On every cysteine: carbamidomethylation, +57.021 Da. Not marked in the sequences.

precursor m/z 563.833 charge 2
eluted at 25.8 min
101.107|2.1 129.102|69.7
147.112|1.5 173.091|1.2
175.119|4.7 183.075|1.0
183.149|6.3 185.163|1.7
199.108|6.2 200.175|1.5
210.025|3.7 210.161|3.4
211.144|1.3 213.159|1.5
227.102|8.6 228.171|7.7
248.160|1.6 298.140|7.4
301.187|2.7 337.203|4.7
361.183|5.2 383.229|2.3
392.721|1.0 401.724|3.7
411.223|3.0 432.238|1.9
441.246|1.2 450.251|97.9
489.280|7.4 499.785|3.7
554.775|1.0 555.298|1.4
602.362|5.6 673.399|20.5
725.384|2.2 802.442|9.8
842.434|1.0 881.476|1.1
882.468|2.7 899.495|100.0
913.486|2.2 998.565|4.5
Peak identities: y1 +R (175.119), y3 +GE (361.183), y4 +K (489.280), y5 +I (602.362), y6 +A (673.399), y6++ (337.203), y7 +E (802.442), y7++ (401.724), y8 +P (899.495), y8++ (450.251), y9 +V (998.565), y9++ (499.785), b2 +KV (228.171), y7-H2O++ (392.721), y8-H2O (881.476), y8-NH3 (882.468), y8-H2O++ (441.246), b2-H2O (210.161), b2-NH3 (211.144), a1 (101.107), a2 (200.175), int(PE-CO) (199.108), int(PE) (227.102), int(PEA) (298.140), int(PEAI) (411.223)
Sequences that fit:
#1 KVPEAIKGER (prob. 99%)
PTMs: none | Backbone bonds with an ion: 8 of 9 | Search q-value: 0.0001 | Precursor neutral mass: 1125.651 Da | Stretches of unproven order: G8-E9

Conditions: Proteolysis was carried out with trypsin. Instrument = Q Exactive; fragmentation = HCD.